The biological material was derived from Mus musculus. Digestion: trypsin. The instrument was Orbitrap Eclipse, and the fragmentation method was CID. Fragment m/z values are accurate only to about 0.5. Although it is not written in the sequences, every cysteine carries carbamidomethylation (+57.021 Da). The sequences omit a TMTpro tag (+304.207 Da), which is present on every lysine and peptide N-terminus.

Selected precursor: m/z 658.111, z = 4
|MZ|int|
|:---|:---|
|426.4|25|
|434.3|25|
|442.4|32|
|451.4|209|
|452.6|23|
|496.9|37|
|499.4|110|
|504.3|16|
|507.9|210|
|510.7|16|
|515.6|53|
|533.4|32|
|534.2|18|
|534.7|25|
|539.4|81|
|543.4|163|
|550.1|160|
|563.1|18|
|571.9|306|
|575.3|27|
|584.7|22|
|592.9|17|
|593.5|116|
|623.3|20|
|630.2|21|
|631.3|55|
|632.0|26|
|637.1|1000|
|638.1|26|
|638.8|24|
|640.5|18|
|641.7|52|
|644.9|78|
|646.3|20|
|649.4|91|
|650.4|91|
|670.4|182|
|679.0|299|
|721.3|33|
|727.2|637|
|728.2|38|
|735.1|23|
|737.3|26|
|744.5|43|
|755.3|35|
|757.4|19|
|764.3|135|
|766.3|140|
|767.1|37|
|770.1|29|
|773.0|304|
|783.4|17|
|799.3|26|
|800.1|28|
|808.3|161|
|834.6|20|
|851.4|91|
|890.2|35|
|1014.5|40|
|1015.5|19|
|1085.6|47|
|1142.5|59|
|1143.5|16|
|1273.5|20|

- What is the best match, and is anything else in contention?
  VEGFNYAGMGNSTNKK
Chance of being right: 99%

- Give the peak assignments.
  y1-NH3	434.3
y2^2	442.4
y1	451.4
y3^2	499.4
b6^2	507.9
b2	533.4
y10^3	539.4
b7^2	543.4
y4^2	550.1
b8^2	571.9
y5^2	593.5
b9^2	637.1
y6^2	650.4
y7^2	679.0
b4	737.3
y8^2	744.5
y9-H2O^2 or y9-NH3^2	764.3
b12^2	766.3
y9^2	773.0
y10^2 or b13-H2O^2	808.3
b5	851.4
y11^2	890.2
b6	1014.5
b6 M+1	1015.5
b7	1085.6
b8	1142.5
b8 M+1	1143.5
b9	1273.5

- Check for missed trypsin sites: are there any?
  Yes, 1; the enzyme did not cut after K15.